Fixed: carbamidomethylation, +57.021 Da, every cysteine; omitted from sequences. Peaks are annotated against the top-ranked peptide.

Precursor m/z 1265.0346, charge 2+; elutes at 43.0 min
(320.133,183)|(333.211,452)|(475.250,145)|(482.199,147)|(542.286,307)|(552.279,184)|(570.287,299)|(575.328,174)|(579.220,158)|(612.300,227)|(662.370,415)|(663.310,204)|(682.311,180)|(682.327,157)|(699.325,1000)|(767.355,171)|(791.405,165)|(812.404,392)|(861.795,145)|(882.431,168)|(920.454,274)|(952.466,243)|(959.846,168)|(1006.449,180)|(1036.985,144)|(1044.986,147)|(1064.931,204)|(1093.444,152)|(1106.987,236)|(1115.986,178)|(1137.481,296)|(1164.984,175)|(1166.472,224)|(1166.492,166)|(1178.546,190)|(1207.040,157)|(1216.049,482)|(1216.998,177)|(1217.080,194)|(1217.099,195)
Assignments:
y3: 333.211
y6: 662.370
y7: 791.405
y8: 920.454
y10: 1178.546
y22++: 1164.984
b7: 570.287
b8: 699.325
b9: 812.404
y22-H3PO4++: 1115.986
b7-H2O: 552.279
b11-H3PO4: 952.466
precursor-H3PO4++: 1216.049
Possible identities: {"LSGSGPAELS(ph)AGEDEEEESELVSK": "90%"}
Modifications: phosphorylation on S10
Elemental formula: C100H162N25O49P
Theoretical neutral mass: 2528.0691 Da
Precursor error: -5.7 ppm
Intensity explained: 47%
Organism: Homo sapiens

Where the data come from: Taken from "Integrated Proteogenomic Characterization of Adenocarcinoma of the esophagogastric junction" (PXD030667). The analysed material came from Homo sapiens. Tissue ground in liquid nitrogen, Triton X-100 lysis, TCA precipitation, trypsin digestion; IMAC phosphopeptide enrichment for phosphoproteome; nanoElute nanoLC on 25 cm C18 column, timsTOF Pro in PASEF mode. Cleaved with trypsin.